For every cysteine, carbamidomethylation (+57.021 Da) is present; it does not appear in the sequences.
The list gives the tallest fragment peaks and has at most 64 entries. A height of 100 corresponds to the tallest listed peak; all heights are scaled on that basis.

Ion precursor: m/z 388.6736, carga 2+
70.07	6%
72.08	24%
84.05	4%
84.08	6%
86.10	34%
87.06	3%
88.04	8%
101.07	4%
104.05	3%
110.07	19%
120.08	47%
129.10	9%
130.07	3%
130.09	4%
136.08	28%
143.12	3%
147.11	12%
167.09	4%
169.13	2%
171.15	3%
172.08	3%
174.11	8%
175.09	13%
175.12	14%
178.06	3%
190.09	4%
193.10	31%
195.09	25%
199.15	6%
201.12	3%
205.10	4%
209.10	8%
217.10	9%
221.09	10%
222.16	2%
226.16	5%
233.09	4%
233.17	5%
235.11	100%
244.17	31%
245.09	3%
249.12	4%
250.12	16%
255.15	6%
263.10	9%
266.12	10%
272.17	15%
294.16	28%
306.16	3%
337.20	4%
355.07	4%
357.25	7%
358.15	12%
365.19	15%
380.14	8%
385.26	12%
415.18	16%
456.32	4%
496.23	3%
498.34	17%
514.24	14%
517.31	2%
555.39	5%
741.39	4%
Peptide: DFVGHAM [low]
Precursor neutral mass: 775.333 Da
Ions assigned: y2 +AM at 221.09; y3 +H at 358.15; y4 +G at 415.18; y5 +V at 514.24; b2 +DF at 263.10; b2-H2O at 245.09; a1 at 88.04; a2 at 235.11; int(GHA) at 266.12; int(VGH) at 294.16; int(VGHA) at 365.19; imm. V at 72.08; imm. M at 104.05; imm. H at 110.07; imm. F at 120.08

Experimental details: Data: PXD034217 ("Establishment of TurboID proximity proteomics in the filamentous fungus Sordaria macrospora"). Sample: Sordaria macrospora. Sample details: material: mycelium; medium: Sordaria Westergaard's medium with 50 nM biotin and 40 mg/L arginine; time: 4 days growth; treatment: biotin boost 10 µM, 30 min; extract: biotin affinity purification (Strep-Tactin). Protease used: trypsin. The instrument in this experiment was Q Exactive HF. Fragment peaks have been charge-reduced to 1+ wherever their charge could be determined.